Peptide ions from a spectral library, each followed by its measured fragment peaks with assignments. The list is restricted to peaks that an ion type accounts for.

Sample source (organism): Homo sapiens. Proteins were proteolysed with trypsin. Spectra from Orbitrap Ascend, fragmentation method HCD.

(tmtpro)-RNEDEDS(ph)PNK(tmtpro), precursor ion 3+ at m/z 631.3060
305.2138 = 4% "tag ion", 331.7111 = 2% "y3++", 410.2173 = 17% "b4++", 451.3194 = 8% "y1", 474.7386 = 3% "b5++",
523.2465 = 2% "b6-H2O++", 532.2521 = 27% "b6++", 565.3625 = 5% "y2", 566.7628 = 48% "b7-H3PO4++", 598.6470 = 100% "precursor-H3PO4+++",
625.3024 = 3% "precursor-H2O+++", 662.4155 = 30% "y3", 731.4370 = 5% "y4-H3PO4", 802.3987 = 3% "b4-NH3", 811.3992 = 5% "y4-H2O",
829.4114 = 3% "y4", 975.5053 = 3% "y6-H3PO4", 1063.4976 = 6% "b6", 1132.5183 = 6% "b7-H3PO4"
Estimated probability: 99%